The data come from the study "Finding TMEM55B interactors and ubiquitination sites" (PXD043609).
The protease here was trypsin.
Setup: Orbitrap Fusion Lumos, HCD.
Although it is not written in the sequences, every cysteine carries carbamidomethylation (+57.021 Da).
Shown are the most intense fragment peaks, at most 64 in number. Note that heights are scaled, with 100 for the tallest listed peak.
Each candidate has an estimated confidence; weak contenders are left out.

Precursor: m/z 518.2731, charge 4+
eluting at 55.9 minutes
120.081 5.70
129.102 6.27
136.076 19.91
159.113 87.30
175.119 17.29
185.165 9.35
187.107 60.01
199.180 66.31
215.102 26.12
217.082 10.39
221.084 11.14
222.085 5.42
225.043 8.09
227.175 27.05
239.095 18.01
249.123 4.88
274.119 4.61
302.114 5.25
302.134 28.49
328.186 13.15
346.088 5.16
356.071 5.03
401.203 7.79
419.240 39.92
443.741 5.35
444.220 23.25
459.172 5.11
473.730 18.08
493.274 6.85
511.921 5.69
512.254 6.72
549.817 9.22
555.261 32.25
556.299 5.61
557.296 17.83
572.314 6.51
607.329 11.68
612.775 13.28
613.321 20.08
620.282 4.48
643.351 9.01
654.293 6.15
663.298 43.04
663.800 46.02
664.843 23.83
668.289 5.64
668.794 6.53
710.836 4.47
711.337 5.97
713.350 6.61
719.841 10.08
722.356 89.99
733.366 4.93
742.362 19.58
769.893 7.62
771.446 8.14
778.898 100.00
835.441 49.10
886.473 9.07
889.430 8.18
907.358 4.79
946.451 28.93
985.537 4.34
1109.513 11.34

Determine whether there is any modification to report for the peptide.
No.

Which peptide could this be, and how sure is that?
- SVDVILDDDLVDKAKPGDR, probability 0.99

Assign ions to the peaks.
y1 +R (175.119), y4 +PGD (444.220), y5 +K (572.314), y6 +A (643.351), y7 +K (771.446), y8 +D (886.473), y8^2 (443.741), y9 +V (985.537), y9^2 (493.274), y10^2 +L (549.817), y11^2 +D (607.329), y12^2 +D (664.843), y13^2 +D (722.356), y14^2 +L (778.898), y15^2 +I (835.441), y15^3 (557.296), b2 +SV (187.107), b3 +D (302.134), b4 +V (401.203), y13-H2O^2 (713.350), y14-H2O^2 (769.893), a2 (159.113), IL-CO internal (199.180), VD internal (215.102), IL internal (227.175), DVI internal (328.186), DDD internal (346.088), LDDD internal (459.172)

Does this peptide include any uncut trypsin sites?
1, located after K13.